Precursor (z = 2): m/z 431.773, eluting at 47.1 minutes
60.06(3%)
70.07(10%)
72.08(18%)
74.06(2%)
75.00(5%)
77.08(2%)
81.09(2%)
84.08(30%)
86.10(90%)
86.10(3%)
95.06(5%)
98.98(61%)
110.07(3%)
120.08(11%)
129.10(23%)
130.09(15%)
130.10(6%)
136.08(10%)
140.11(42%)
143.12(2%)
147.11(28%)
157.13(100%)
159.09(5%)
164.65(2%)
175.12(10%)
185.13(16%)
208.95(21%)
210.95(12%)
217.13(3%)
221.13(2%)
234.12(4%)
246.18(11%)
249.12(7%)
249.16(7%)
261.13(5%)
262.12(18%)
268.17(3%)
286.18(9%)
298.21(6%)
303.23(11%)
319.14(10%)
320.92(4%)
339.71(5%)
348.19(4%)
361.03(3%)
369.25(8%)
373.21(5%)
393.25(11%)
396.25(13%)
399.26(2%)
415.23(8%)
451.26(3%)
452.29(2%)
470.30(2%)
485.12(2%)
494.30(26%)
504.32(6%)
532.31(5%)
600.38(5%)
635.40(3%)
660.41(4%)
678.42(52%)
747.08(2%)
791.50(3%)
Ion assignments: y1 (147.11), y2 (246.18), y3 (393.25), y4 (494.30), y5 (678.42), y5^2+ (339.71), y6 (791.50), y6^2+ (396.25), b2 (185.13), b3 (369.25), b4 (470.30), y1-H2O (129.10), y1-NH3 (130.09), y5-H2O (660.41), b4-H2O (452.29), a2 (157.13), int TF-CO (221.13), int TF (249.12), int K[+56.0262]T-H2O (268.17), int K[+56.0262]T (286.18), int LK[+56.0262] (298.21), int TFV (348.19), int LK[+56.0262]T (399.26), int K[+56.0262]TFV (532.31), V immonium (72.08), T immonium (74.06), K-NH3 immonium (84.08), L/I immonium (86.10), F immonium (120.08)
First choice: ALK[+56.0262]TFVK
Conf.: fairly confident, 90%
PTMs: propionylation on K3 | Chemical formula: C42H71N9O10 | Bonds covered: 6 of 6 | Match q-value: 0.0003 | From protein: DNA replication licensing factor MCM6 (MCM6, Q14566) | Location: 93-99 | Protein's organism: Homo sapiens | Neutral mass: 861.531 Da | Residues the ladder does not order: none

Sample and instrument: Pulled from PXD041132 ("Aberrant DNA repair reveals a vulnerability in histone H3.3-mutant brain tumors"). Biological source: Homo sapiens. Sample details: strain: U2OS; material: cells (histone gel bands from total extract). The proteins underwent trypsin digestion. For these measurements the instrument was Q Exactive HF and fragmentation was done by HCD.